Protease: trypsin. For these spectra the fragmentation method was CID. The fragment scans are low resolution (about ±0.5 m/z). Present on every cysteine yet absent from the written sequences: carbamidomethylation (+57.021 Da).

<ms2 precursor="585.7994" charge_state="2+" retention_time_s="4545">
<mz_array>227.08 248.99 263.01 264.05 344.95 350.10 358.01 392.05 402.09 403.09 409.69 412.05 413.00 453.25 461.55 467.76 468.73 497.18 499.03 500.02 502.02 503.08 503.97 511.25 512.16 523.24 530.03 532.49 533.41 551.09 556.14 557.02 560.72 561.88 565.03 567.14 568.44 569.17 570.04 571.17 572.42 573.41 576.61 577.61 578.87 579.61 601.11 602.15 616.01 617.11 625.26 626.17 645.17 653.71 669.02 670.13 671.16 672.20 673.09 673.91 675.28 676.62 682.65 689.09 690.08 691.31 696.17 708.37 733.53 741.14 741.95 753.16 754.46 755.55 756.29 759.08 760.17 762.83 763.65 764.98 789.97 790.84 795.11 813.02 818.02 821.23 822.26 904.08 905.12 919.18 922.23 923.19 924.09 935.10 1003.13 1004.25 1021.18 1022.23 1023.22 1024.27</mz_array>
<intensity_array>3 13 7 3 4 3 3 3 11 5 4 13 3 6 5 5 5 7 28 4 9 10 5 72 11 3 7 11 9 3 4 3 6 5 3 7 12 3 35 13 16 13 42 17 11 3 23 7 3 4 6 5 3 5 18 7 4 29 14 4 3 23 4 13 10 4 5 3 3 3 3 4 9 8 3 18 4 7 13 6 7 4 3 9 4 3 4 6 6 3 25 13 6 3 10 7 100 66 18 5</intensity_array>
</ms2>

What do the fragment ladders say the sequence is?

Precursor at m/z 585.7994 and 2+, hence neutral mass 1169.584 Da.

Starting from water plus a proton (19.018), the y series reads from the C-terminus:
y2 248.99: +229.97 = possibly D + D, or E + T, or M + V
y3 412.05: +163.06 = Y
y4 499.03: +86.98 = S
y5 570.04: +71.01 = A
y6 669.02: +98.98 = V
y7 756.29: +87.27 = S
y8 813.02: +56.73 = G
The whole peptide (MH+) lies 357.57 above the last y ion, matching residues not identified by this step

The b-ion series, read from the N-terminus, with a start of 1.007 (one proton):
b2 227.08: +226.07 = possibly E + P, or L/I + L/I
b3 358.01: +130.93 = M
b5 502.02: +144.01 = possibly G + S
b6 601.11: +99.09 = V
b7 672.20: +71.09 = A
b8 759.08: +86.88 = S
b9 922.23: +163.15 = Y
b10 1021.18: +98.95 = V
Gap between the last b ion and the whole peptide (MH+, less water): 131.40 = M

That gives [226.07 Da]MGSVASYVM; these steps do not settle the rest.

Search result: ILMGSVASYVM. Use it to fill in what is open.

- IL: calculated 226.168, observed 226.07
The peptide's calculated mass is 1169.582 Da.

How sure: 0.99
Matched peaks:
  227.08 b2
  248.99 y2
  358.01 b3
  412.05 y3
  413.00 y3 M+1
  499.03 y4
  500.02 y4 M+1
  502.02 b5
  570.04 y5
  571.17 y5 M+1
  576.61 parent-H2O^2
  601.11 b6
  602.15 b6 M+1
  669.02 y6
  670.13 y6 M+1
  672.20 b7
  673.09 b7 M+1
  741.14 b8-H2O
  756.29 y7
  759.08 b8
  760.17 b8 M+1
  813.02 y8
  922.23 b9
  923.19 b9 M+1
  1021.18 b10
  1022.23 b10 M+1